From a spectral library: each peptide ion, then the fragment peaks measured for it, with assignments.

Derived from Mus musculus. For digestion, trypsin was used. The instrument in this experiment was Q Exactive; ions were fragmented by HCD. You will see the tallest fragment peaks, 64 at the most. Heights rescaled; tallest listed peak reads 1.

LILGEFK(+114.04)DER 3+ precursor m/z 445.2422
[102.055,0.07] <E immonium>; [110.072,0.04]; [115.050,0.04];
[120.081,0.12] <F immonium>; [129.103,0.04]; [136.075,0.01];
[141.066,0.01]; [141.103,0.01]; [143.118,0.04] <internal LG-28>;
[149.045,0.04]; [159.076,0.05] <internal GE-28>; [167.055,0.17];
[167.068,0.01]; [171.113,0.15] <internal LG>; [175.119,0.14] <y1>;
[187.071,0.06] <internal GE>; [199.180,0.96] <a2>; [223.065,0.02];
[225.043,0.05]; [227.175,0.27] <b2>; [243.146,0.01];
[272.161,0.01]; [300.155,0.10] <internal LGE>; [302.655,0.04];
[304.161,0.43] <y2>; [341.014,0.06]; [342.997,0.04];
[347.680,0.02]; [358.171,0.01] <internal K(+114.04)D>; [359.028,1.00];
[376.190,0.04]; [398.726,0.03]; [403.193,0.06];
[404.701,0.13] <y5^2>; [419.188,0.15] <y3>; [428.240,0.01];
[429.087,0.07]; [431.706,0.07]; [440.712,0.05];
[460.214,0.07] <y6-18^2>; [469.222,0.08] <y6^2>; [479.721,0.02];
[488.732,0.02] <y7-18^2>; [497.256,0.09]; [497.737,0.07] <y7^2>;
[498.232,0.03]; [505.239,0.01] <internal FK(+114.04)D>; [525.762,0.07];
[545.774,0.01]; [553.801,0.01]; [554.275,0.14] <y8^2>;
[576.280,0.01] <internal GEFK(+114.04)>; [604.308,0.02]; [661.326,0.17] <y4>;
[689.365,0.02]; [731.819,0.01]; [751.373,0.03];
[804.383,0.02]; [808.394,0.24] <y5>; [880.411,0.02];
[937.435,0.11] <y6>; [976.438,0.02]; [994.459,0.34] <y7>;
[1107.537,0.03] <y8>
P(correct): 0.99

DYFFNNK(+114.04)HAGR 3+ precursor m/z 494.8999
[110.071,0.07] <H immonium>; [115.050,0.04]; [120.081,0.68] <F immonium>;
[129.102,0.28]; [130.065,0.04]; [130.086,0.03];
[136.076,0.36] <Y immonium>; [141.102,0.03]; [143.118,0.03];
[147.112,0.07]; [158.091,0.02] <y1-17>; [159.092,0.11];
[169.133,0.02]; [175.119,0.20] <y1>; [183.149,0.08];
[184.071,0.03]; [191.081,0.03]; [202.081,0.04];
[206.080,0.07]; [211.144,0.03]; [230.077,0.03];
[232.141,0.12] <y2>; [233.093,0.03]; [235.108,0.02];
[251.102,1.00] <a2>; [262.118,0.04] <internal FN>; [267.149,0.16] <internal FF-28>;
[279.098,0.15] <b2>; [288.202,0.09]; [295.143,0.03] <internal FF>;
[303.177,0.19] <y3>; [315.166,0.03]; [341.692,0.03] <y5^2>;
[343.160,0.03]; [390.195,0.02] <y6-17^2>; [398.709,0.08] <y6^2>;
[427.223,0.02]; [437.707,0.03]; [440.236,0.23] <y4>;
[445.275,0.02]; [447.219,0.07] <y7-17^2>; [455.733,0.22] <y7^2>;
[474.273,0.03]; [489.267,0.03]; [500.757,0.03];
[506.288,0.23]; [520.752,0.08] <y8-17^2>; [529.267,0.43] <y8^2>;
[534.751,0.03]; [545.779,0.04]; [557.302,0.04];
[570.336,0.09]; [594.288,0.04] <y9-17^2>; [602.801,0.38] <y9^2>;
[615.358,0.04]; [677.366,0.03]; [682.372,0.09] <y5>;
[686.352,0.03]; [730.412,0.04]; [796.409,0.08] <y6>;
[801.432,0.11]; [893.436,0.03] <y7-17>; [910.460,0.13] <y7>;
[1011.560,0.08]
P(correct): 0.99